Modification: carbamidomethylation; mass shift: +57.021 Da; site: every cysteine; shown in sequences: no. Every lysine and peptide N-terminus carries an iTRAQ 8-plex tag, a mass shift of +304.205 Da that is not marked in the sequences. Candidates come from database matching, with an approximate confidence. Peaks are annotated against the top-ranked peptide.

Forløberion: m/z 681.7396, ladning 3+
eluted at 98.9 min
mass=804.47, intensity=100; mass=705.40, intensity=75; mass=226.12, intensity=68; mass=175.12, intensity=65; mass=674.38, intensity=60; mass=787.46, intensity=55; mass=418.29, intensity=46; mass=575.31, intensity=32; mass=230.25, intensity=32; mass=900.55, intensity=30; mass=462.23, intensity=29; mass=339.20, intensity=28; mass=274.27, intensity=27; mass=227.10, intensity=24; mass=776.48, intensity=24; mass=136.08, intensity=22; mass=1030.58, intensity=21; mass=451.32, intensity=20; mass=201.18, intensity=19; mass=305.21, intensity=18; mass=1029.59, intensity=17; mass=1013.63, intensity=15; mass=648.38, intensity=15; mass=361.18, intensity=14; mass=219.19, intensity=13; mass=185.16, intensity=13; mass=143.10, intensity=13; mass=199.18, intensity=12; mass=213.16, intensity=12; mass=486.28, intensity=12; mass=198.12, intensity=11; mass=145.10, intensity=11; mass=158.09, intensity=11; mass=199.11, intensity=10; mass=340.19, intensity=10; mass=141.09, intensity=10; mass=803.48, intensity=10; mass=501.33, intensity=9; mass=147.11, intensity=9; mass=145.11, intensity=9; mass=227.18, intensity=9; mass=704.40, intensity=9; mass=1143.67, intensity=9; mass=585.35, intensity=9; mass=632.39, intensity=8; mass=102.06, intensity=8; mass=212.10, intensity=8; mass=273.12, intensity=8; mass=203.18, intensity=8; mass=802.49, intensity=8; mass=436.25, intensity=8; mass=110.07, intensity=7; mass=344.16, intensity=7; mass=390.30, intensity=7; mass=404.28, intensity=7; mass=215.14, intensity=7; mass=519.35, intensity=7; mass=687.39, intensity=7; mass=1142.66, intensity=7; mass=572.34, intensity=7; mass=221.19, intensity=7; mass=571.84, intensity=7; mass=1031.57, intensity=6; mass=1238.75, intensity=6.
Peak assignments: 175.12 y1, 361.18 y3, 462.23 y4, 575.31 y5, 674.38 y6, 787.46 y7, 900.55 y8, 1013.63 y9, 1238.75 y11, 418.29 b1, 519.35 b2, 648.38 b3, 705.40 b4, 804.47 b5, 1029.59 b7, 1142.66 b8, 158.09 y1-NH3, 273.12 y2-NH3, 344.16 y3-NH3, 501.33 b2-H2O, 687.39 b4-H2O, 390.30 a1, 776.48 a5, 185.16 int. IV-CO, 198.12 int. PQ-CO, 199.18 int. LL-CO, 213.16 int. IV, 215.14 int. LT, 226.12 int. PQ, 227.18 int. LL, 339.20 int. PQL, 102.06 immonium E, 1030.58 b7 M+1, 1143.67 b8 M+1
First choice: ITEGVPQLLIVLTADR with an M+1 precursor 0.90
PTMs: only the fixed ones | Elemental formula: C85[13C]7H160N23[15N]O27 | Share of listed intensity explained: 70% | Bonds covered: 13 of 15 | Protein match: Collagen alpha-3(VI) chain (COL6A3, P12111) | Location: 1128-1143 | Species: Homo sapiens | Observed mass: 2042.197 Da (M+1 peak) | Order not shown by the fragments: P6-Q7, A14-D15

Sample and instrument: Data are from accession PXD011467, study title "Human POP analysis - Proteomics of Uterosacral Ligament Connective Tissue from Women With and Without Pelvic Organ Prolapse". The sample under study is from Homo sapiens. Recorded for this sample: material: uterosacral ligament connective tissue. Proteins were digested with trypsin. The spectra were recorded on Q Exactive.